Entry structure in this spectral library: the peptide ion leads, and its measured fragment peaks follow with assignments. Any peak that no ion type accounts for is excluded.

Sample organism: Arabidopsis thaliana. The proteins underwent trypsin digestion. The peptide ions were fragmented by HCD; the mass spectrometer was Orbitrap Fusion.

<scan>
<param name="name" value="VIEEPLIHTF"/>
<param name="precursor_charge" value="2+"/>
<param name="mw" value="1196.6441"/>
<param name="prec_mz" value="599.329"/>
<masses>86.10 102.05 110.07 120.08 166.09 183.15 185.16 211.14 213.16 215.14 223.16 231.10 239.11 241.08 243.13 251.15 259.09 267.13 324.23 338.13 352.20 355.21 356.15 364.21 372.18 386.18 404.19 453.27 461.29 469.23 471.24 499.27 517.28 562.33 590.33 612.35 630.36 709.40 727.41 838.45 856.46 967.49 985.50 1098.59</masses>
<heights>27.3 1.6 6.9 2.4 1.3 3.2 100.0 5.8 37.6 4.9 1.4 3.8 9.4 4.5 8.5 6.5 8.7 4.0 3.6 3.2 2.7 3.5 2.3 11.8 3.2 21.9 43.7 1.3 9.6 5.2 2.2 6.3 8.7 7.3 2.8 1.2 3.0 12.4 42.7 12.2 6.1 13.9 23.6 3.2</heights>
<assignment>"L/I immonium" "E immonium" "H immonium" "F immonium" "y(1)+" "PL-CO internal" "a(2)+" "PL internal" "b(2)+" "IE-CO internal" "IH-CO internal" "EE-CO internal" "HT internal" "EE-H2O internal" "IE internal" "IH internal" "EE internal" "y(2)+" "PLI internal" "EEP-H2O internal" "IHT internal" "y(6)-H2O++" "EEP internal" "y(6)++" "IEE internal" "y(3)-H2O+" "y(3)+" "EPLI internal" "PLIH internal" "IEEP internal" "b(4)+" "y(4)-H2O+" "y(4)+" "PLIHT internal" "prec-H2O++" "y(5)-H2O+" "y(5)+" "y(6)-H2O+" "y(6)+" "y(7)-H2O+" "y(7)+" "y(8)-H2O+" "y(8)+" "y(9)+"</assignment>
</scan>
Est. probability: 0.99

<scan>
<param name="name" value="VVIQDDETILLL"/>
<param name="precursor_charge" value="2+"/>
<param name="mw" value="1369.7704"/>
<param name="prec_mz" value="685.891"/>
<masses>101.07 132.10 171.15 199.14 213.16 227.17 242.15 244.09 245.19 312.23 341.22 357.18 359.12 440.29 461.15 472.20 488.16 555.32 670.34 781.36 799.38 882.42 900.43 985.52 995.51 1013.51 1108.58 1126.60</masses>
<heights>2.1 10.4 19.8 27.5 3.1 26.3 9.3 3.8 69.8 9.4 5.2 6.6 7.5 6.3 6.2 9.8 11.5 11.8 8.8 5.0 18.9 100.0 54.1 4.6 43.6 26.6 6.9 5.9</heights>
<assignment>"Q immonium" "y(1)+" "a(2)+" "b(2)+" "VI internal" "y(2)-H2O+" "IQ internal" "QD internal" "y(2)+" "b(3)+" "VIQ internal" "IQD internal" "QDD internal" "b(4)+" "DDET internal" "IQDD internal" "QDDE internal" "b(5)+" "b(6)+" "b(7)-H2O+" "b(7)+" "b(8)-H2O+" "b(8)+" "a(9)+" "b(9)-H2O+" "b(9)+" "b(10)-H2O+" "b(10)+"</assignment>
</scan>
Est. probability: 0.99